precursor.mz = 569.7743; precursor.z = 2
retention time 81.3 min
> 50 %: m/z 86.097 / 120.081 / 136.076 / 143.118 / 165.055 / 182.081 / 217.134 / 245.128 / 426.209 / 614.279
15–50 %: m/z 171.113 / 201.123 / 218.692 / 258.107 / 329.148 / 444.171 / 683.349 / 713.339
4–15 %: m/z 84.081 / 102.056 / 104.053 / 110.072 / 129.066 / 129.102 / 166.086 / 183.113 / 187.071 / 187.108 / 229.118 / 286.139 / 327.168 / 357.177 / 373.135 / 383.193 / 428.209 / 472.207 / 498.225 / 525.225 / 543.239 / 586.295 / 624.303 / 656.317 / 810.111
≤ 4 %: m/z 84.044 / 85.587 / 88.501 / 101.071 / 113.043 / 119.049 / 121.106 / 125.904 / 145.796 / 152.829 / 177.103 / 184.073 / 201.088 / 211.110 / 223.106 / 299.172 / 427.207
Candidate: AVAGEADVPFY
Confidence: near certain
Bonds covered: 7 of 10
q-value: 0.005
Protein's organism: Homo sapiens
Ion assignments: 182.08 -> y1, 329.15 -> y2, 426.21 -> y3, 171.11 -> b2, 299.17 -> b4, 428.21 -> b5, 614.28 -> b7, 713.34 -> b8, 143.12 -> a2, 101.07 -> internal AG-28, 129.07 -> internal AG, 187.07 -> internal GE, 201.09 -> internal EA, 217.13 -> internal PF-28, 245.13 -> internal PF, 258.11 -> internal AGE, 286.14 -> internal ADV, 357.18 -> internal VAGE, 373.14 -> internal GEAD, 383.19 -> internal ADVP, 84.04 -> imm(E-18), 102.06 -> imm(E), 120.08 -> imm(F), 136.08 -> imm(Y)

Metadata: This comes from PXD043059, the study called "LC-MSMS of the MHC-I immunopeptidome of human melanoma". Origin (species): Homo sapiens. Sample conditions: extract: MHC class I immunoprecipitated peptides. The peptides under study were measured in the absence of a protease digestion step. Data acquired on orbitrap.